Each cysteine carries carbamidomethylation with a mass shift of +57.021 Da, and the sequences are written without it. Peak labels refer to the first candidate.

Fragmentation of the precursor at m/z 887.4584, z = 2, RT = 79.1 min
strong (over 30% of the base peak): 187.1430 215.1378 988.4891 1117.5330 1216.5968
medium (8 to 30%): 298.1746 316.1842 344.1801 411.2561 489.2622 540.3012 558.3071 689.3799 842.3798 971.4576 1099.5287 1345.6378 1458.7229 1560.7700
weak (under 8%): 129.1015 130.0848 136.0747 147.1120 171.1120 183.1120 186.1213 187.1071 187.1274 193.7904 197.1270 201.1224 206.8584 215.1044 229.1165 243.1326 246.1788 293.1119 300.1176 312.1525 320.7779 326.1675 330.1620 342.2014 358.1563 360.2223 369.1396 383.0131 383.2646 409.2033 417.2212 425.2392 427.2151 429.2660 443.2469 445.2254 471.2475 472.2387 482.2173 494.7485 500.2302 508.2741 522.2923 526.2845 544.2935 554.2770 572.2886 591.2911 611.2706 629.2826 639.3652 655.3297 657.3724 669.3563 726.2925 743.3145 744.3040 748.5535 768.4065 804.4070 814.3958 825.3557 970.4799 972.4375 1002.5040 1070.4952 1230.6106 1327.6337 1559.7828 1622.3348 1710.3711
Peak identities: no ion series assigned
Proposed peptides: no confident match
Precursor neutral mass: 1772.902 Da

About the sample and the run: Experimental condition: organism: bacterioplankton community (unclassified bacteria); material: seawater, 0.2-3 µm filter fraction (free-living bacteria); setting: coastal North Sea, 1 m depth, spring phytoplankton bloom; time: sampling day 7; time of day: 9 pm (late); fraction: gel slice 19. Cleaved with trypsin. Run on Q Exactive, fragmented with HCD.